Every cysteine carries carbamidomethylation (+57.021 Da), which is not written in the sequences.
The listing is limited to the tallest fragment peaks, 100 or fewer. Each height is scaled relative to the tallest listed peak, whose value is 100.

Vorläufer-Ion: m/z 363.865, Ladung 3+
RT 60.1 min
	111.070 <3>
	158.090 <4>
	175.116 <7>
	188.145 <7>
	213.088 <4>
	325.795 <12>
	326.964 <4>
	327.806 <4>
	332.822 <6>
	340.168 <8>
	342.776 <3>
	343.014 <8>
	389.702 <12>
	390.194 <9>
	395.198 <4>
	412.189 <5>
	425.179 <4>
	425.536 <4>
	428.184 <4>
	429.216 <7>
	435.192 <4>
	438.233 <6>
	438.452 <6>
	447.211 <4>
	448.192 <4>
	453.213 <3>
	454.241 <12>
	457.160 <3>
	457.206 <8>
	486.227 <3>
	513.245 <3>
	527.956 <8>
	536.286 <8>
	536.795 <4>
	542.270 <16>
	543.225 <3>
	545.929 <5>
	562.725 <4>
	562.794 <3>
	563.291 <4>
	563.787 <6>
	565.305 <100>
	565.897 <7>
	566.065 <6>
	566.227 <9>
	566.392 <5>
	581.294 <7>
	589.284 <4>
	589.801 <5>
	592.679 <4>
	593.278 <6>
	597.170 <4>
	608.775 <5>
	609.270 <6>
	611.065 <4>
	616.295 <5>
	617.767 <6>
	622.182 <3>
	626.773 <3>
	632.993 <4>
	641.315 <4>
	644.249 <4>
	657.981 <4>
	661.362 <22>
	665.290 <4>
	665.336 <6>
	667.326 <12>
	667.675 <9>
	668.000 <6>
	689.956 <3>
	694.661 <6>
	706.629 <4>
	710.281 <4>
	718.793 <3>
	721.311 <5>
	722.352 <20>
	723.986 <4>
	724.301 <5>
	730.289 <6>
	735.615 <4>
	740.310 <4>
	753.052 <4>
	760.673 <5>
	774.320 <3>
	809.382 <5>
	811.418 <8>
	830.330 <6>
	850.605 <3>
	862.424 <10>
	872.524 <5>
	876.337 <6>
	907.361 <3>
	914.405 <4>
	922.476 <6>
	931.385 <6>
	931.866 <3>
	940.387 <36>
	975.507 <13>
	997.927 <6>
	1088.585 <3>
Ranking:
1. TLPVHFYGR	0.90
Modifications: none
Calculated mass: 1088.5767 Da
Bonds covered: 6 of 8
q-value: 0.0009
From protein: Glycogen phosphorylase, muscle form (PYGM, P00489)
Neutral mass: 1088.573 Da
Identified fragments: y4 (542.270); y6^2 (389.702); y5^2 (340.168); y1 (175.116); y7^2 (438.233); y3 (395.198); y1-NH3 (158.090)

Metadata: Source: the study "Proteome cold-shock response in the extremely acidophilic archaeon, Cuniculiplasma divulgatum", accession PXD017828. The sample is from Cuniculiplasma divulgatum. Sample details: strain: S5 (JCM 30642T); material: cells; medium: modified DSMZ medium 88. The digestion used trypsin.